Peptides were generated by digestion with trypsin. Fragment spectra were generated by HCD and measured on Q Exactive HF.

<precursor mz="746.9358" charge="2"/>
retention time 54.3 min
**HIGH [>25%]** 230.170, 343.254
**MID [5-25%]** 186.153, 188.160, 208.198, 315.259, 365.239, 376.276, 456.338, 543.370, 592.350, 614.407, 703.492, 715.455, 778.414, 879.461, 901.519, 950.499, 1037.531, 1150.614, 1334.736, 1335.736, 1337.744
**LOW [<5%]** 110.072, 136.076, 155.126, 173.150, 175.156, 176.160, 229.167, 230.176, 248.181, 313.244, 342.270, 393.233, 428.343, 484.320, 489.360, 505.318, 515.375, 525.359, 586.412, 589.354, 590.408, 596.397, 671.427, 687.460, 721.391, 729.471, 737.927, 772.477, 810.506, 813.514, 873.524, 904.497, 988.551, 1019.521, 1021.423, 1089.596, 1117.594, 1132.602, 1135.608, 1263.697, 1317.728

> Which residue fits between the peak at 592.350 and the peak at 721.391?
Gap 129.041: glutamate (E), residue mass 129.043.

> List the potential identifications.
[TMT6plex]-LLSATGESEK[TMT6plex] [99%]

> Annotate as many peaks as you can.
230.170 whole tag, 315.259 a1, 343.254 b1, 376.276 y1, 428.343 a2, 456.338 b2, 505.318 y2, 515.375 a3, 525.359 b3-18, 543.370 b3, 586.412 a4, 592.350 y3, 596.397 b4-18, 614.407 b4, 687.460 a5, 715.455 b5, 721.391 y4, 737.927 precursor-18^2, 772.477 b6, 778.414 y5, 873.524 a7, 879.461 y6, 901.519 b7, 950.499 y7, 988.551 b8, 1019.521 y8-18, 1037.531 y8, 1089.596 a9, 1117.594 b9, 1132.602 y9-18, 1150.614 y9

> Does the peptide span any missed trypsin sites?
Count: 0.

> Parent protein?
Tetraspanin-8 (TSPAN8, P19075), residues 127 to 136.

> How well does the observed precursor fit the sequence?
A theoretical m/z of 746.9348 puts the error at +1.4 ppm.